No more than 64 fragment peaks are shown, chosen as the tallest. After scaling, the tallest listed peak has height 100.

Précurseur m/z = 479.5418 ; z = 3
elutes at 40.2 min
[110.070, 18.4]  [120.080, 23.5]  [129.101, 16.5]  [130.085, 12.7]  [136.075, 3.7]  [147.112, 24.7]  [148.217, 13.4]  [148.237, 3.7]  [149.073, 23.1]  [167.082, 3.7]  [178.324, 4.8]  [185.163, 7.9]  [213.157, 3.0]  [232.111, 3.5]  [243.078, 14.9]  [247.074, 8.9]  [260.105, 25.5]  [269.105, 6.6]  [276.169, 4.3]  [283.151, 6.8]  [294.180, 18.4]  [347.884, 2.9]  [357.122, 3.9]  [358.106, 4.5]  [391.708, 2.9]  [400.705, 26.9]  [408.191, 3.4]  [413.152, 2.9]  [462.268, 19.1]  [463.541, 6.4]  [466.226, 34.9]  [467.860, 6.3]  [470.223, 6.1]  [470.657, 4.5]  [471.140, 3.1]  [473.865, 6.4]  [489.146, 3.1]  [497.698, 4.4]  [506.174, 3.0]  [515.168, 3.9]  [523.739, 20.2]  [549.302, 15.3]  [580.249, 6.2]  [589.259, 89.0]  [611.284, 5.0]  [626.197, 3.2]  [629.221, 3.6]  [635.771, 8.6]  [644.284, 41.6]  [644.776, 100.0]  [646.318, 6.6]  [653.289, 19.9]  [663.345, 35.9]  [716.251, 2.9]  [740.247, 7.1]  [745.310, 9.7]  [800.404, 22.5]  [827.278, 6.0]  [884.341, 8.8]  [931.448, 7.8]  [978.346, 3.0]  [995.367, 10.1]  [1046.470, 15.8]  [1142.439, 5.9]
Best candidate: MQMDMHNSPAFK
Chance of being right: 99%
Mods: none; Molecular formula: C60H93N17O18S3; Calculated mass: 1435.6047 Da; Measured neutral mass: 1435.604 Da
Matched peaks:
m/z 147.112: y(1)
m/z 294.180: y(2)
m/z 462.268: y(4)
m/z 549.302: y(5)
m/z 663.345: y(6)
m/z 800.404: y(7)
m/z 400.705: y(7)++
m/z 931.448: y(8)
m/z 466.226: y(8)++
m/z 1046.470: y(9)
m/z 523.739: y(9)++
m/z 589.259: y(10)++
m/z 653.289: y(11)++
m/z 260.105: b(2)
m/z 506.174: b(4)
m/z 129.101: y(1)-H2O
m/z 130.085: y(1)-NH3
m/z 276.169: y(2)-H2O
m/z 646.318: y(6)-NH3
m/z 580.249: y(10)-H2O++
m/z 644.284: y(11)-H2O++
m/z 644.776: y(11)-NH3++
m/z 243.078: b(2)-NH3
m/z 489.146: b(4)-NH3
m/z 232.111: a(2)
m/z 473.865: p-NH3+++
m/z 247.074: int MD
m/z 269.105: int MH
m/z 110.070: imm. H
m/z 120.080: imm. F

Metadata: The study covers Yarrowia lipolytica and Rhodotorula toruloides. Cleaved with trypsin. These are HCD spectra.